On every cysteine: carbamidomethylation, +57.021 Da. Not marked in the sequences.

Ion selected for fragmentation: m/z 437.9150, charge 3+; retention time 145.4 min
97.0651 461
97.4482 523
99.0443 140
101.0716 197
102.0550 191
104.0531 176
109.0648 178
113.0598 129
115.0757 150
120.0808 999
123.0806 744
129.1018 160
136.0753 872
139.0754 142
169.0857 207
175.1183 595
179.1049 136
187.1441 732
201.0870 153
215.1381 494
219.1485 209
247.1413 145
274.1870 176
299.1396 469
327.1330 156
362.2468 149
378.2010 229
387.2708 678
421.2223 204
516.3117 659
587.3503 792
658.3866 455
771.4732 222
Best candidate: TIYYLAAELVR
Est. probability: 99%
Modifications: none; Formula: C62H98N14O17; Calculated mass: 1310.7234 Da; Mass error: -0.2 ppm; Explained intensity: 58%; Bonds covered: 9 of 10; Protein: Brefeldin A-inhibited guanine nucleotide-exchange protein 3 (Arfgef3, Q3UGY8)
Peak annotations:
97.0651 461 ?
97.4482 523 ?
99.0443 140 ?
101.0716 197 ?
102.0550 191 E immonium
104.0531 176 ?
109.0648 178 ?
113.0598 129 ?
115.0757 150 ?
120.0808 999 ?
123.0806 744 ?
129.1018 160 ?
136.0753 872 Y immonium
139.0754 142 ?
169.0857 207 ?
175.1183 595 y1
179.1049 136 ?
187.1441 732 a2
201.0870 153 internal-AE
215.1381 494 b2
219.1485 209 ?
247.1413 145 ?
274.1870 176 y2
299.1396 469 internal-YY-CO
327.1330 156 internal-YY
362.2468 149 ?
378.2010 229 b3
387.2708 678 y3
421.2223 204 ?
516.3117 659 y4
587.3503 792 y5
658.3866 455 y6
771.4732 222 y7

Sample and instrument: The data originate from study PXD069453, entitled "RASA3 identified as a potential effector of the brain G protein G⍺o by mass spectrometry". Biological source: Mus musculus. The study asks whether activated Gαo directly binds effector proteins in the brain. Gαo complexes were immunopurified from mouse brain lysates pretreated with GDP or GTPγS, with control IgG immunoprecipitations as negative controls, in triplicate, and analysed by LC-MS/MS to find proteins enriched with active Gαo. The sample: material: whole brain lysate immunoprecipitate; treatment: anti-Gαo IP, GDP; dose: 100 µM nucleotide; extract: gel plug in-gel tryptic digest. Digestion enzyme: trypsin. Tandem mass spectra were obtained on Q Exactive Plus.